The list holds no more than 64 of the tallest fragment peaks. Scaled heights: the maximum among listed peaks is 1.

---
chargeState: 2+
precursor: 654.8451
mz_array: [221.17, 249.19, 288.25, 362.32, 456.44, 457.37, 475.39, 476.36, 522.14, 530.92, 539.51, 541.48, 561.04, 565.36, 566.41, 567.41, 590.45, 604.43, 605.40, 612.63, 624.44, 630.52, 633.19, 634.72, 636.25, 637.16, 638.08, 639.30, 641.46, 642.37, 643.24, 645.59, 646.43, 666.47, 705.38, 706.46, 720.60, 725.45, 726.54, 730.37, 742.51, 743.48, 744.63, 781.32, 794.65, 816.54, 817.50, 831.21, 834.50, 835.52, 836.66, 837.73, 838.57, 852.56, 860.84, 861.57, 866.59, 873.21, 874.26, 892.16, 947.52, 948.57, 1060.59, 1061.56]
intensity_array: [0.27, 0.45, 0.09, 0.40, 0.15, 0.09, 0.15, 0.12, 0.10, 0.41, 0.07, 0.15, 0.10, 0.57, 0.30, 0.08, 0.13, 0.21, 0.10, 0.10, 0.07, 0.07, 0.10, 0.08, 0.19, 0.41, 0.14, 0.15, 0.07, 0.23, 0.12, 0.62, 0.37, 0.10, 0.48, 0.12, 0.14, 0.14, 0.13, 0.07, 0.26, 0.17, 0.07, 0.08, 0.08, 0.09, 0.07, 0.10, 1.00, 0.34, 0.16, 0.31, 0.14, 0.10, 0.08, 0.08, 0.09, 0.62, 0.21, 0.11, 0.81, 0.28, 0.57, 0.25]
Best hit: TFIIEDNSTLR
Chance of being right: 0.99
PTMs: none
Formula: C57H93N15O20
Calculated mass: 1307.6721 Da
Mass error: +2.7 ppm
Explained intensity: 49%
Bond coverage: 7 of 10
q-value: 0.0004
Residues whose order the peaks leave open: T1-F2, S8-T9, L10-R11
Fragment ions:
- 288.25: y_2 +LR
- 476.36: y_4 +ST
- 590.45: y_5 +N
- 705.38: y_6 +D
- 834.50: y_7 +E
- 947.52: y_8 +I
- 1060.59: y_9 +I
- 530.92: y_9^2
- 249.19: b_2 +TF
- 362.32: b_3 +I
- 475.39: b_4 +I
- 604.43: b_5 +E
- 221.17: a_2
- 645.59: prec-H2O^2
- 605.40: b_5+i
- 706.46: y_6+i
- 835.52: y_7+i
- 948.57: y_8+i
- 1061.56: y_9+i

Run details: The study covers Bathymodiolus thermophilus and Bathymodiolus azoricus. Sample details: material: gill tissue. Proteins were subjected to digestion with trypsin. Low-resolution MS/MS; allow 0.5 m/z on fragment masses.